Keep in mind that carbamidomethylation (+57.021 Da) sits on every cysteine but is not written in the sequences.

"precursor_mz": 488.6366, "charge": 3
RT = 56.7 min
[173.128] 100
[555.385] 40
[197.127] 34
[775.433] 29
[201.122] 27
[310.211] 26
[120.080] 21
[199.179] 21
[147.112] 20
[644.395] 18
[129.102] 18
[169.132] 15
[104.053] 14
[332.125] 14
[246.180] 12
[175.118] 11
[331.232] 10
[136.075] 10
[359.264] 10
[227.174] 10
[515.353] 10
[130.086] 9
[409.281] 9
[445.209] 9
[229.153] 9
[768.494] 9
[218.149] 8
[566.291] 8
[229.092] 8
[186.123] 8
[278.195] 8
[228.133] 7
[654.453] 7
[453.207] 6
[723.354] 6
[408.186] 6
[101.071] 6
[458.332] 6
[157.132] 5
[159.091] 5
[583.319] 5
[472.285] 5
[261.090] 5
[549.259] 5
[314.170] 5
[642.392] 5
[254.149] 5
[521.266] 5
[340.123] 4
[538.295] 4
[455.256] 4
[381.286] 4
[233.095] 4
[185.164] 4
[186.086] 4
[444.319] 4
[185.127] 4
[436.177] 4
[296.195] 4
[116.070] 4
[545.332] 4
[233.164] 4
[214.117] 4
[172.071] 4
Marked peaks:
| m/z | ion |
|---|---|
| 147.112 | y1 |
| 246.180 | y2 |
| 359.264 | y3 |
| 458.332 | y4 |
| 555.385 | y5 |
| 278.195 | y5++ |
| 654.453 | y6 |
| 768.494 | y7 |
| 227.174 | b2 |
| 455.256 | b5 |
| 583.319 | b6 |
| 129.102 | y1-H2O |
| 130.086 | y1-NH3 |
| 229.153 | y2-NH3 |
| 566.291 | b6-NH3 |
| 199.179 | a2 |
| 229.092 | int GNG |
| 296.195 | int VPV |
| 310.211 | int PVI |
| 409.281 | int VPVI |
| 101.071 | Q immonium |
Matches:
1. LLGNGQINVPVIVK | almost certain
Modified residues: none; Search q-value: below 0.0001; Taxon: Phaeodactylum tricornutum; Order not shown by the fragments: G3-G5
Probable co-eluting peptide: SLMEALLAK, charge 2, m/z 488.28; its peaks: b2 201.122, y2 218.149, y3 331.232, y4 444.319, y5 515.353, y6 644.395, y7 775.433

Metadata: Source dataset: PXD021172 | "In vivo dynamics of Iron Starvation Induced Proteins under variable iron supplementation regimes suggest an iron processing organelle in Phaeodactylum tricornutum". The sample comes from Phaeodactylum tricornutum. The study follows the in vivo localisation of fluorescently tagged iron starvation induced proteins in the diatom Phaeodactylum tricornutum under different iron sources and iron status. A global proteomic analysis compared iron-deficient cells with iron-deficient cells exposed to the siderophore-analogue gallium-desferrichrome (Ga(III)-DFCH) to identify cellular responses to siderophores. Sample details: material: cells. Proteins were subjected to digestion with trypsin. Which instrument? Q Exactive Plus.